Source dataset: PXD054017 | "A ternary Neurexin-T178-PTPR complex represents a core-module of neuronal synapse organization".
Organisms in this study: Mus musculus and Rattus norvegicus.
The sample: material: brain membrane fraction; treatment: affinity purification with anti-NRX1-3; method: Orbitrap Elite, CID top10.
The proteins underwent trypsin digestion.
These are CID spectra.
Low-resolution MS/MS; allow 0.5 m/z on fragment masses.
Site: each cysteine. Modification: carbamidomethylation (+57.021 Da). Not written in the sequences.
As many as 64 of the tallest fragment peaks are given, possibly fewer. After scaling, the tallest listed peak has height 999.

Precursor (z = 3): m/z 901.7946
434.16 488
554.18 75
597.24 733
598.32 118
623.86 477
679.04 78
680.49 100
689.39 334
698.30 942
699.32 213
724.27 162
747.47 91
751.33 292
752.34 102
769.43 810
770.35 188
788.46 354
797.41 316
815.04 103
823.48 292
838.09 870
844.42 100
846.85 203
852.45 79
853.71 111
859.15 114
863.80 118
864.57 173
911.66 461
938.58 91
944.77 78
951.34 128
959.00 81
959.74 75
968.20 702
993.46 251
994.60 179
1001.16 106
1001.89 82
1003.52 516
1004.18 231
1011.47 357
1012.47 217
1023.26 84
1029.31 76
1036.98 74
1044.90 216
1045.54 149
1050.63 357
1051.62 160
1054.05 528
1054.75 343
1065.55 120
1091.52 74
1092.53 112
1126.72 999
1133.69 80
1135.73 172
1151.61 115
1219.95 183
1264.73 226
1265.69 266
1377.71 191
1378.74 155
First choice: (+27.99)-GTETHGLVQVTLLDTVELATYCVR, very low; else GT(+27.99)ETHGLVQVTLLDTVELATYCVR, very low; else GTET(+27.99)HGLVQVTLLDTVELATYCVR, very low
Same sequence; the site is what is uncertain.
Matched peaks under the best match:
434.16 488 y3
554.18 75 b5
597.24 733 y4
598.32 118 y4 M+1
623.86 477 b12-H2O++
679.04 78 unassigned
680.49 100 b13-H2O++ or y5-H2O
689.39 334 b13++
698.30 942 y5
699.32 213 y5 M+1
724.27 162 b7
747.47 91 unassigned
751.33 292 y6-H2O
752.34 102 y6-H2O M+1
769.43 810 y6
770.35 188 y6 M+1
788.46 354 b15-H2O++
797.41 316 b15++
815.04 103 unassigned
823.48 292 b8
838.09 870 b16-H2O++
844.42 100 unassigned
846.85 203 b16++
852.45 79 unassigned
853.71 111 unassigned
859.15 114 unassigned
863.80 118 unassigned
864.57 173 unassigned
911.66 461 b17++
938.58 91 unassigned
944.77 78 unassigned
951.34 128 b9
959.00 81 b18-H2O++
959.74 75 unassigned
968.20 702 b18++
993.46 251 y8-H2O
994.60 179 y8-H2O M+1
1001.16 106 unassigned
1001.89 82 unassigned
1003.52 516 b19++
1004.18 231 unassigned
1011.47 357 y8
1012.47 217 y8 M+1
1023.26 84 unassigned
1029.31 76 unassigned
1036.98 74 unassigned
1044.90 216 unassigned
1045.54 149 unassigned
1050.63 357 b10
1051.62 160 b10 M+1
1054.05 528 b20++
1054.75 343 unassigned
1065.55 120 unassigned
1091.52 74 unassigned
1092.53 112 y9-H2O
1126.72 999 b21-H2O++
1133.69 80 b11-H2O
1135.73 172 unassigned
1151.61 115 b11
1219.95 183 unassigned
1264.73 226 b12
1265.69 266 unassigned
1377.71 191 b13
1378.74 155 b13 M+1